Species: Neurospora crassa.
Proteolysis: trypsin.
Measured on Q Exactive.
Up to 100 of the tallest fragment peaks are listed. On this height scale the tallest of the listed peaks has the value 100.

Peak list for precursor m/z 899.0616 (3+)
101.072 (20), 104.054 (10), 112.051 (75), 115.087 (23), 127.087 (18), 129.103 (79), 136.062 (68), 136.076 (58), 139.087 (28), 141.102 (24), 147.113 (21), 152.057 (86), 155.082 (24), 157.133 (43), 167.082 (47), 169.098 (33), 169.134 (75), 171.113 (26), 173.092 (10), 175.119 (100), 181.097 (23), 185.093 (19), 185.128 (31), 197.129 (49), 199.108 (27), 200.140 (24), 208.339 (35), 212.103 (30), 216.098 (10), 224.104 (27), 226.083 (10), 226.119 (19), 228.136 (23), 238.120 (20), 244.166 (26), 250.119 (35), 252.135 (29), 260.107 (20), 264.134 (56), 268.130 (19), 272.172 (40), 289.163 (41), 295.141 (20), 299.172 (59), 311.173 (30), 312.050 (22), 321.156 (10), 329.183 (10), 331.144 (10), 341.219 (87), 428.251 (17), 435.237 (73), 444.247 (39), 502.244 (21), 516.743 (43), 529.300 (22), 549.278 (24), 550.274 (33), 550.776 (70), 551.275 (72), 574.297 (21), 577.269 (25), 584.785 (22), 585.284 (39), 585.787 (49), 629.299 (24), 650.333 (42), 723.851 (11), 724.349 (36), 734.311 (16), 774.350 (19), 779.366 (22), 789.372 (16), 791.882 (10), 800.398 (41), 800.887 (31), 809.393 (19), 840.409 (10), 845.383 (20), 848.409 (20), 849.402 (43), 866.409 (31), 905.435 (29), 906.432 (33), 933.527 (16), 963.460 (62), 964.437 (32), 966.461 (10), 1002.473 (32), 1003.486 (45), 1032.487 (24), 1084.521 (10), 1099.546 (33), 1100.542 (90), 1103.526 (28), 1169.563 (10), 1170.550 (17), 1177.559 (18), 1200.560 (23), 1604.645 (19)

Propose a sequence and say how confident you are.
ALNLGNNQSEQGNGPAS(+79.97)PSETNPYR
ID confidence: 99%
Other possibilities: none in contention

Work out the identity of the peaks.
101.072  immonium Q
136.076  immonium Y
157.133  a2
175.119  y1
185.128  b2
226.119  int. GPA
299.172  b3
321.156  y2-NH3
341.219  int. LNL
435.237  y3
516.743  y9-H3PO4²⁺
549.278  y4
629.299  y12-H3PO4²⁺
650.333  y5
779.366  y6
866.409  y7
963.460  y8
1032.487  y9-H3PO4
1103.526  y10-H3PO4
1169.563  b11
1200.560  y11-H3PO4